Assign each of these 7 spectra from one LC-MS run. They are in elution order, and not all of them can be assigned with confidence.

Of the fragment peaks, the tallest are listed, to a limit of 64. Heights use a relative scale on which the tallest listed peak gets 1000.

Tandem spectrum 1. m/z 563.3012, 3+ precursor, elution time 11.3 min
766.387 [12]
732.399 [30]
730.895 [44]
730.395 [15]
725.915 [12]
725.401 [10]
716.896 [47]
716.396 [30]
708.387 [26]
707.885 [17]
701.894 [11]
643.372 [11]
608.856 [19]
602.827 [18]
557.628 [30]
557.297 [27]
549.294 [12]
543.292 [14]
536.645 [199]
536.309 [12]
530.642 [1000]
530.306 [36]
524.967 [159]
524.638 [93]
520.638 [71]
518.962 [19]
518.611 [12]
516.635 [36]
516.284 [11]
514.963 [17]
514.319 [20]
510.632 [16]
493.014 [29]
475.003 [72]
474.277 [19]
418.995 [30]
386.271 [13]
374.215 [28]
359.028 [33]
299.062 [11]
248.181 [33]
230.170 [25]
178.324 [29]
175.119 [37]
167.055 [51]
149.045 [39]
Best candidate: (+229.16)-RTSS(+79.97)K(+229.16)SEAGAR
Probability correct: 35%
Close rivals: (+229.16)-RT(+79.97)SSK(+229.16)SEAGAR (confidence 30%); (+229.16)-RTS(+79.97)SK(+229.16)SEAGAR (confidence 25%)
These differ only in where the modification sits.
Neutral mass: 1686.882 Da
Annotated peaks under the best match:
766.387 [12] [?]
732.399 [30] [?]
730.895 [44] [?]
730.395 [15] [?]
725.915 [12] [?]
725.401 [10] [?]
716.896 [47] [?]
716.396 [30] [?]
708.387 [26] [?]
707.885 [17] [?]
701.894 [11] [?]
643.372 [11] [b4-H3PO4]
608.856 [19] [b7-H3PO4++]
602.827 [18] [y10-H3PO4++]
557.628 [30] [precursor-NH3+++]
557.297 [27] [precursor-H2O+++]
549.294 [12] [?]
543.292 [14] [?]
536.645 [199] [?]
536.309 [12] [?]
530.642 [1000] [precursor-H3PO4+++]
530.306 [36] [?]
524.967 [159] [?]
524.638 [93] [?]
520.638 [71] [?]
518.962 [19] [?]
518.611 [12] [?]
516.635 [36] [?]
516.284 [11] [?]
514.963 [17] [?]
514.319 [20] [?]
510.632 [16] [?]
493.014 [29] [?]
475.003 [72] [?]
474.277 [19] [y7++]
418.995 [30] [?]
386.271 [13] [b1]
374.215 [28] [y4]
359.028 [33] [?]
299.062 [11] [?]
248.181 [33] [?]
230.170 [25] [whole tag]
178.324 [29] [?]
175.119 [37] [y1]
167.055 [51] [?]
149.045 [39] [?]

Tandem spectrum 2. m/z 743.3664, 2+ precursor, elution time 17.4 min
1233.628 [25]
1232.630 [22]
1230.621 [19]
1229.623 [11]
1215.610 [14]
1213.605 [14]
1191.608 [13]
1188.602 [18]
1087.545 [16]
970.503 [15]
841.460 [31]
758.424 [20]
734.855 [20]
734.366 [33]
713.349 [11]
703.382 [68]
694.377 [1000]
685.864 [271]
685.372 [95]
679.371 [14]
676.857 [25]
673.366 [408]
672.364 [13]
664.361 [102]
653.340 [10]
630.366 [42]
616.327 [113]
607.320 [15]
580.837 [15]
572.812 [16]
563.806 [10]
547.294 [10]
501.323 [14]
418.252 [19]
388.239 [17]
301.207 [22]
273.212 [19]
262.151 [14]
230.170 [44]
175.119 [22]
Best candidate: (+229.16)-ASLEQT(+79.97)ERSR
Probability correct: 99%
Theoretical neutral mass: 1484.7187 Da
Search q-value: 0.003
Neutral mass: 1484.718 Da
Annotated peaks:
1233.628 [25] [?]
1232.630 [22] [?]
1230.621 [19] [?]
1229.623 [11] [?]
1215.610 [14] [?]
1213.605 [14] [?]
1191.608 [13] [?]
1188.602 [18] [?]
1087.545 [16] [y9-H3PO4]
970.503 [15] [b7-H3PO4]
841.460 [31] [b6-H3PO4]
758.424 [20] [b5]
734.855 [20] [precursor-NH3++]
734.366 [33] [precursor-H2O++]
713.349 [11] [?]
703.382 [68] [?]
694.377 [1000] [precursor-H3PO4++]
685.864 [271] [?]
685.372 [95] [?]
679.371 [14] [?]
676.857 [25] [?]
673.366 [408] [?]
672.364 [13] [?]
664.361 [102] [?]
653.340 [10] [?]
630.366 [42] [b4]
616.327 [113] [?]
607.320 [15] [b9-H3PO4++]
580.837 [15] [?]
572.812 [16] [?]
563.806 [10] [b8-H3PO4++]
547.294 [10] [y4]
501.323 [14] [b3]
418.252 [19] [y3]
388.239 [17] [b2]
301.207 [22] [b1]
273.212 [19] [a1]
262.151 [14] [y2]
230.170 [44] [whole tag]
175.119 [22] [y1]

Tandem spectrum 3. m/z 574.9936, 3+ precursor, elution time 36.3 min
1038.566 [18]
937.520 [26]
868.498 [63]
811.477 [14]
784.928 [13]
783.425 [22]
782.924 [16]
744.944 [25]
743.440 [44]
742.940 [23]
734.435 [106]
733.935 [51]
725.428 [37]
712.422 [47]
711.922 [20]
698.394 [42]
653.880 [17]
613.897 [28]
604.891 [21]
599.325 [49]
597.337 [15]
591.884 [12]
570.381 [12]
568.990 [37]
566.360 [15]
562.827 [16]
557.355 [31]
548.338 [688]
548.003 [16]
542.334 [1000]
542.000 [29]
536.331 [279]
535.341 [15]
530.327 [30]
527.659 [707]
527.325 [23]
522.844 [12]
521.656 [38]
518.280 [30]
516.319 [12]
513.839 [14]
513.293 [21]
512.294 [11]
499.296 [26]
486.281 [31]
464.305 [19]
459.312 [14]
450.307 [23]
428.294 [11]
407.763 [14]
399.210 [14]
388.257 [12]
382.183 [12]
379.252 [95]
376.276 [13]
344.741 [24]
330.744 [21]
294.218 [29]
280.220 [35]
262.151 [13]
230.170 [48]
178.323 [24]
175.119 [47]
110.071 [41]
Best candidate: (+229.16)-K(+229.16)TS(+79.97)GLVSLHSR
Probability correct: 98%
Theoretical neutral mass: 1721.9595 Da
Neutral mass: 1721.959 Da
Annotated peaks:
1038.566 [18] [y10-H3PO4]
937.520 [26] [y9-H3PO4]
868.498 [63] [y8]
811.477 [14] [y7]
784.928 [13] [?]
783.425 [22] [?]
782.924 [16] [?]
744.944 [25] [?]
743.440 [44] [?]
742.940 [23] [?]
734.435 [106] [?]
733.935 [51] [?]
725.428 [37] [?]
712.422 [47] [?]
711.922 [20] [?]
698.394 [42] [y6]
653.880 [17] [b8-H2O++]
613.897 [28] [b8-H3PO4++]
604.891 [21] [?]
599.325 [49] [y5]
597.337 [15] [b7-H2O++]
591.884 [12] [?]
570.381 [12] [?]
568.990 [37] [precursor-H2O+++]
566.360 [15] [?]
562.827 [16] [b6++]
557.355 [31] [b7-H3PO4++]
548.338 [688] [?]
548.003 [16] [?]
542.334 [1000] [precursor-H3PO4+++]
542.000 [29] [?]
536.331 [279] [?]
535.341 [15] [?]
530.327 [30] [?]
527.659 [707] [?]
527.325 [23] [?]
522.844 [12] [?]
521.656 [38] [?]
518.280 [30] [?]
516.319 [12] [?]
513.839 [14] [b6-H3PO4++]
513.293 [21] [b5++]
512.294 [11] [y4]
499.296 [26] [?]
486.281 [31] [?]
464.305 [19] [b5-H3PO4++]
459.312 [14] [?]
450.307 [23] [?]
428.294 [11] [?]
407.763 [14] [b4-H3PO4++]
399.210 [14] [y3]
388.257 [12] [?]
382.183 [12] [y3-NH3]
379.252 [95] [b3-H3PO4++]
376.276 [13] [?]
344.741 [24] [b2++]
330.744 [21] [?]
294.218 [29] [b1++]
280.220 [35] [?]
262.151 [13] [y2]
230.170 [48] [whole tag]
178.323 [24] [?]
175.119 [47] [y1]
110.071 [41] [Imm-H]

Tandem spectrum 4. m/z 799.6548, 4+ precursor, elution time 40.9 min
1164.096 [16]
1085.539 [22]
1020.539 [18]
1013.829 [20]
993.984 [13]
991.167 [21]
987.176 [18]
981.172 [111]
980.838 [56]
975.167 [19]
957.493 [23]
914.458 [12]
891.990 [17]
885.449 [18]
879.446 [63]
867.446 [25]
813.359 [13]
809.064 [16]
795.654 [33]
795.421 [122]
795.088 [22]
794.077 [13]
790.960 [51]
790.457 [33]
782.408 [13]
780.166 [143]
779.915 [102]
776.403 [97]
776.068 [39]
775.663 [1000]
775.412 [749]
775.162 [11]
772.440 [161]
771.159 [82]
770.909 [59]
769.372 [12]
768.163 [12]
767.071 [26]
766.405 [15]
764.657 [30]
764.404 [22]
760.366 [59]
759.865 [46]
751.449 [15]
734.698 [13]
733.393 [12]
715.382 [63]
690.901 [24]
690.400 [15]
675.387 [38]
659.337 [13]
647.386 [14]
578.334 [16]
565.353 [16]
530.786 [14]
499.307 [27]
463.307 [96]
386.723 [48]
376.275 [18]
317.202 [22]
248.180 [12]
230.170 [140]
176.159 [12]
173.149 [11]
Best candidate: (+229.16)-SLS(+79.97)TDTSRQESDTVSYK(+229.16)PPDSK(+229.16)
Probability correct: 50%
Close rivals: (+229.16)-SLSTDTS(+79.97)RQESDTVSYK(+229.16)PPDSK(+229.16) (confidence 15%); (+229.16)-SLSTDTSRQES(+79.97)DTVSYK(+229.16)PPDSK(+229.16) (confidence 15%); (+229.16)-SLST(+79.97)DTSRQESDTVSYK(+229.16)PPDSK(+229.16) (confidence 10%)
These differ only in where the modification sits.
Neutral mass: 3194.590 Da
Annotated peaks under the best match:
1164.096 [16] [?]
1085.539 [22] [?]
1020.539 [18] [?]
1013.829 [20] [?]
993.984 [13] [?]
991.167 [21] [?]
987.176 [18] [?]
981.172 [111] [?]
980.838 [56] [?]
975.167 [19] [?]
957.493 [23] [?]
914.458 [12] [?]
891.990 [17] [?]
885.449 [18] [?]
879.446 [63] [?]
867.446 [25] [?]
813.359 [13] [b5]
809.064 [16] [?]
795.654 [33] [?]
795.421 [122] [?]
795.088 [22] [y17+++]
794.077 [13] [?]
790.960 [51] [y10++ M+1]
790.457 [33] [y10++]
782.408 [13] [?]
780.166 [143] [?]
779.915 [102] [?]
776.403 [97] [?]
776.068 [39] [?]
775.663 [1000] [?]
775.412 [749] [?]
775.162 [11] [precursor-H3PO4++++]
772.440 [161] [y5]
771.159 [82] [?]
770.909 [59] [?]
769.372 [12] [?]
768.163 [12] [?]
767.071 [26] [?]
766.405 [15] [?]
764.657 [30] [?]
764.404 [22] [?]
760.366 [59] [b12-H3PO4++ M+1]
759.865 [46] [b12-H3PO4++]
751.449 [15] [?]
734.698 [13] [?]
733.393 [12] [?]
715.382 [63] [b5-H3PO4]
690.901 [24] [y8++ M+1]
690.400 [15] [y8++]
675.387 [38] [y4]
659.337 [13] [?]
647.386 [14] [?]
578.334 [16] [y3]
565.353 [16] [y6++]
530.786 [14] [?]
499.307 [27] [b3-H3PO4]
463.307 [96] [y2]
386.723 [48] [y5++]
376.275 [18] [y1]
317.202 [22] [b1]
248.180 [12] [?]
230.170 [140] [whole tag]
176.159 [12] [?]
173.149 [11] [?]

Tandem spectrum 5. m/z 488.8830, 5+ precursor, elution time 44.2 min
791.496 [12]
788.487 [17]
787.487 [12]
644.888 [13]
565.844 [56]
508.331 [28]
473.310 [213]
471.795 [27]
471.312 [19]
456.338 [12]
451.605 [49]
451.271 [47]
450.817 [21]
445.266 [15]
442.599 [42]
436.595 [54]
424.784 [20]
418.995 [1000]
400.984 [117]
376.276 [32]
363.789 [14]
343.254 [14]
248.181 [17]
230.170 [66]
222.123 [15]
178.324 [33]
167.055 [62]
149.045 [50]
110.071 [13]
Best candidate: (+229.16)-LLSK(+229.16)DDTS(+79.97)PPK(+229.16)DK(+229.16)
Probability correct: 85%
Close rivals: (+229.16)-LLSK(+229.16)DDT(+79.97)SPPK(+229.16)DK(+229.16) (confidence 15%)
These differ only in where the modification sits.
Theoretical neutral mass: 2439.3797 Da
Neutral mass: 2439.379 Da
Annotated peaks under the best match:
791.496 [12] [?]
788.487 [17] [?]
787.487 [12] [?]
644.888 [13] [?]
565.844 [56] [b6++]
508.331 [28] [b5++]
473.310 [213] [y4++]
471.795 [27] [?]
471.312 [19] [?]
456.338 [12] [b2]
451.605 [49] [?]
451.271 [47] [?]
450.817 [21] [b4++]
445.266 [15] [?]
442.599 [42] [?]
436.595 [54] [?]
424.784 [20] [y3++]
418.995 [1000] [?]
400.984 [117] [?]
376.276 [32] [y1]
363.789 [14] [?]
343.254 [14] [b1]
248.181 [17] [?]
230.170 [66] [whole tag]
222.123 [15] [?]
178.324 [33] [?]
167.055 [62] [?]
149.045 [50] [?]
110.071 [13] [?]

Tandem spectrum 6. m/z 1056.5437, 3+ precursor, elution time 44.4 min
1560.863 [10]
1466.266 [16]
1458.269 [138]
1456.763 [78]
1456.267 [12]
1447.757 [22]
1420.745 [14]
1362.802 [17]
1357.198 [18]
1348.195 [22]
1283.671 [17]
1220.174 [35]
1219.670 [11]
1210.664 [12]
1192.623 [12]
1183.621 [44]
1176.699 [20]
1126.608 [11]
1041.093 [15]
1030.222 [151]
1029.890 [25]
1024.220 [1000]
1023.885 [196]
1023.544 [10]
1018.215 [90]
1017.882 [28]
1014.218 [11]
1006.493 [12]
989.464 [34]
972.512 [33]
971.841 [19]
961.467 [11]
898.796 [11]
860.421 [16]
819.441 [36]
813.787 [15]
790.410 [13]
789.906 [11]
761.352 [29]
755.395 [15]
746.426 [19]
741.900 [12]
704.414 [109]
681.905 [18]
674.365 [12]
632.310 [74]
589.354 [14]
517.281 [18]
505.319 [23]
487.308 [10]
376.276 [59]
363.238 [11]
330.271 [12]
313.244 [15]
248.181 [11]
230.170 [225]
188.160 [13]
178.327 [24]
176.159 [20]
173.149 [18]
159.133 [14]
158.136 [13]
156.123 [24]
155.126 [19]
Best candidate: (+229.16)-GTEDEVEK(+229.16)YS(+79.97)ESVK(+229.16)DAQEK(+229.16)
Probability correct: 99%
Theoretical neutral mass: 3166.6094 Da
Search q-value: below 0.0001
Neutral mass: 3166.609 Da
Annotated peaks:
1560.863 [10] [y10-H3PO4]
1466.266 [16] [?]
1458.269 [138] [?]
1456.763 [78] [?]
1456.267 [12] [?]
1447.757 [22] [?]
1420.745 [14] [?]
1362.802 [17] [y8]
1357.198 [18] [?]
1348.195 [22] [?]
1283.671 [17] [?]
1220.174 [35] [?]
1219.670 [11] [y15-H3PO4++]
1210.664 [12] [?]
1192.623 [12] [?]
1183.621 [44] [b15-H3PO4++]
1176.699 [20] [y6]
1126.608 [11] [?]
1041.093 [15] [y12-H3PO4++]
1030.222 [151] [?]
1029.890 [25] [?]
1024.220 [1000] [?]
1023.885 [196] [precursor-H3PO4+++]
1023.544 [10] [?]
1018.215 [90] [?]
1017.882 [28] [?]
1014.218 [11] [?]
1006.493 [12] [?]
989.464 [34] [b7]
972.512 [33] [?]
971.841 [19] [?]
961.467 [11] [a7]
898.796 [11] [?]
860.421 [16] [b6]
819.441 [36] [y5]
813.787 [15] [?]
790.410 [13] [b10-H3PO4++ M+1]
789.906 [11] [b10-H3PO4++]
761.352 [29] [b5]
755.395 [15] [b9++]
746.426 [19] [y9++]
741.900 [12] [?]
704.414 [109] [y4]
681.905 [18] [y8++]
674.365 [12] [?]
632.310 [74] [b4]
589.354 [14] [?]
517.281 [18] [b3]
505.319 [23] [y2]
487.308 [10] [y2-H2O]
376.276 [59] [y1]
363.238 [11] [?]
330.271 [12] [?]
313.244 [15] [?]
248.181 [11] [?]
230.170 [225] [whole tag]
188.160 [13] [?]
178.327 [24] [?]
176.159 [20] [?]
173.149 [18] [?]
159.133 [14] [?]
158.136 [13] [?]
156.123 [24] [?]
155.126 [19] [?]

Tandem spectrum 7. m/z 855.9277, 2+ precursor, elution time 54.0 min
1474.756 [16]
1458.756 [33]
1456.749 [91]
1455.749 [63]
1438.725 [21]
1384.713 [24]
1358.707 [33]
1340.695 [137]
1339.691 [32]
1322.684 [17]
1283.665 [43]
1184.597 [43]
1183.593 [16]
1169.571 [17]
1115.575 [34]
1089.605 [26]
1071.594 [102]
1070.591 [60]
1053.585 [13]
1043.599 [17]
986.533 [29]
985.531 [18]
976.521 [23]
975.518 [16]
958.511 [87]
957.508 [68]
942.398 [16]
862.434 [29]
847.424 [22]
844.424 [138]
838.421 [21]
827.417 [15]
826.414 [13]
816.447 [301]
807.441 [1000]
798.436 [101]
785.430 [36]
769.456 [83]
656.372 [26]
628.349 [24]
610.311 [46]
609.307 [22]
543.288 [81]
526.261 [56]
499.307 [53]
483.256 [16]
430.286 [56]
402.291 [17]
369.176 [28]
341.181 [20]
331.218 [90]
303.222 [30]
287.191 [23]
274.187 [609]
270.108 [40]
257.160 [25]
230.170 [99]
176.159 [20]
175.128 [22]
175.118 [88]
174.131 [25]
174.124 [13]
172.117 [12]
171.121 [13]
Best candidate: (+229.16)-TVS(+79.97)ETDIIPGDVR
Probability correct: 99%
Theoretical neutral mass: 1709.8440 Da
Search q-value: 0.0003
Neutral mass: 1709.841 Da
Annotated peaks:
1474.756 [16] [?]
1458.756 [33] [?]
1456.749 [91] [?]
1455.749 [63] [?]
1438.725 [21] [?]
1384.713 [24] [?]
1358.707 [33] [?]
1340.695 [137] [?]
1339.691 [32] [b11-H3PO4]
1322.684 [17] [?]
1283.665 [43] [?]
1184.597 [43] [?]
1183.593 [16] [y11-H3PO4]
1169.571 [17] [?]
1115.575 [34] [?]
1089.605 [26] [?]
1071.594 [102] [?]
1070.591 [60] [b8-H3PO4]
1053.585 [13] [?]
1043.599 [17] [?]
986.533 [29] [?]
985.531 [18] [y9]
976.521 [23] [?]
975.518 [16] [?]
958.511 [87] [?]
957.508 [68] [b7-H3PO4]
942.398 [16] [b6]
862.434 [29] [?]
847.424 [22] [?]
844.424 [138] [b6-H3PO4]
838.421 [21] [?]
827.417 [15] [?]
826.414 [13] [?]
816.447 [301] [?]
807.441 [1000] [?]
798.436 [101] [?]
785.430 [36] [?]
769.456 [83] [y7]
656.372 [26] [y6]
628.349 [24] [b4-H3PO4]
610.311 [46] [?]
609.307 [22] [?]
543.288 [81] [y5]
526.261 [56] [y5-NH3]
499.307 [53] [b3-H3PO4]
483.256 [16] [?]
430.286 [56] [b2]
402.291 [17] [a2]
369.176 [28] [int(PGDV)]
341.181 [20] [?]
331.218 [90] [b1]
303.222 [30] [a1]
287.191 [23] [?]
274.187 [609] [y2]
270.108 [40] [int(PGD)]
257.160 [25] [y2-NH3]
230.170 [99] [whole tag]
176.159 [20] [?]
175.128 [22] [?]
175.118 [88] [y1]
174.131 [25] [?]
174.124 [13] [?]
172.117 [12] [?]
171.121 [13] [?]

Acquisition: The sample material stems from Mus musculus. Sample conditions: strain: C57BL/6J; material: quadriceps muscle; extract: TiO2 phosphopeptide enrichment (acetyl-lysine flow-through); sex: female; mixed groups: young, aged, aged + Corylin, pooled reference. Enzymatic digestion was performed using trypsin. Which instrument? Orbitrap Fusion Lumos.